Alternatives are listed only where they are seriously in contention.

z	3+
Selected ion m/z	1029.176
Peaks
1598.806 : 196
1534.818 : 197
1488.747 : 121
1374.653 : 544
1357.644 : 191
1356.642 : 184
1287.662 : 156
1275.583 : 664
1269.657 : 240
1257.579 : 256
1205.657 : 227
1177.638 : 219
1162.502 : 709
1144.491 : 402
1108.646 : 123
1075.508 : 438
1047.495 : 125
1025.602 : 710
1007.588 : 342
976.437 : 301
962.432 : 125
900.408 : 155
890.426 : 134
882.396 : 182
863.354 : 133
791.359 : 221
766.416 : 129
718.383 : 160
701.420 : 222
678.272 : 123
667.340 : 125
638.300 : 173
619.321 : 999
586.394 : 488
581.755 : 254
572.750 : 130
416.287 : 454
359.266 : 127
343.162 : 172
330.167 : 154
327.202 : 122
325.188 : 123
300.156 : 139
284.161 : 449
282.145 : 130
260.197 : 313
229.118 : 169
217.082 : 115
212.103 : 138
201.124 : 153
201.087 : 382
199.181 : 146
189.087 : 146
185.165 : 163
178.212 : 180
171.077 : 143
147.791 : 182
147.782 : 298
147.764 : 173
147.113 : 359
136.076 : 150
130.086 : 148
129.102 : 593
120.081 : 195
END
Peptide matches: not identified

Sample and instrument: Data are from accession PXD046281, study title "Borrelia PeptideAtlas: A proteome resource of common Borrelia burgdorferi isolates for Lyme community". The sample material stems from Borreliella burgdorferi. Cultured spirochetes; membrane proteins enriched by surface biotinylation, total proteome fractionated by high pH reversed-phase chromatography; tryptic digests analysed by LC-MS/MS (Q Exactive and other instruments). Sample details: run type: fraction series; strain: B31-5A4; extract: total proteome, high pH reversed-phase fractionation; fraction: fraction 3.